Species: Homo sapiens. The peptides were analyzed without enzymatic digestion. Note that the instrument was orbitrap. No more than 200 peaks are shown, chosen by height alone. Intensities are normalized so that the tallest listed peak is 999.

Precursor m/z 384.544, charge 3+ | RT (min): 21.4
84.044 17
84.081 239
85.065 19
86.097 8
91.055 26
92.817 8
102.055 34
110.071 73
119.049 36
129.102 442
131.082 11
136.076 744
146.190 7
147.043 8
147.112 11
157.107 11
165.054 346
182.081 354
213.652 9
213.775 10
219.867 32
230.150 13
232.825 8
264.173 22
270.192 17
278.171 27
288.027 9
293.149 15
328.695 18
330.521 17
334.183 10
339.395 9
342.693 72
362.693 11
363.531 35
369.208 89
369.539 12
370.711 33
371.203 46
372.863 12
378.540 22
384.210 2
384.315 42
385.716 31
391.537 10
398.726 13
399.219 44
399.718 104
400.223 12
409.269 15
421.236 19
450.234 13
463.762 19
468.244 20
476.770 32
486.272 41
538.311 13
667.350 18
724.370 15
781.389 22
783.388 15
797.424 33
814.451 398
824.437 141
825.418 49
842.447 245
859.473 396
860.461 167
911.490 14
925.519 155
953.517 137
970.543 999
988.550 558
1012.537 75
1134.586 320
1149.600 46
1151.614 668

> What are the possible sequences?
RLREEGTKY, 99%

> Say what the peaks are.
182.08 y1, 468.24 y4, 270.19 b2, 213.65 b3++, 278.17 b4++, 342.69 b5++, 371.20 b6++, 842.45 b7, 970.54 b8, 293.15 y2-NH3, 450.23 y4-H2O, 409.27 b3-NH3, 538.31 b4-NH3, 667.35 b5-NH3, 334.18 b5-NH3++, 724.37 b6-NH3, 362.69 b6-NH3++, 824.44 b7-H2O, 825.42 b7-NH3, 953.52 b8-NH3, 476.77 b8-H2O++, 814.45 a7, 378.54 prec-H2O+++, 1151.61 prec, 84.04 imm. E-H2O, 84.08 imm. K-NH3, 86.10 imm. L/I, 102.06 imm. E, 136.08 imm. Y

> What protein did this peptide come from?
Solute carrier family 25 member 33 (SLC25A33, Q9BSK2), residues 260 to 268 (not unique: other genes encoding it, 1).

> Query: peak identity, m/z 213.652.
The ion at m/z 213.652 is b3++, corresponding to the first 3 residues (RLR), charge 2+.

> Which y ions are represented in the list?
y1 and y4.

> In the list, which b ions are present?
b2, b3, b4, b5, b6, b7 and b8.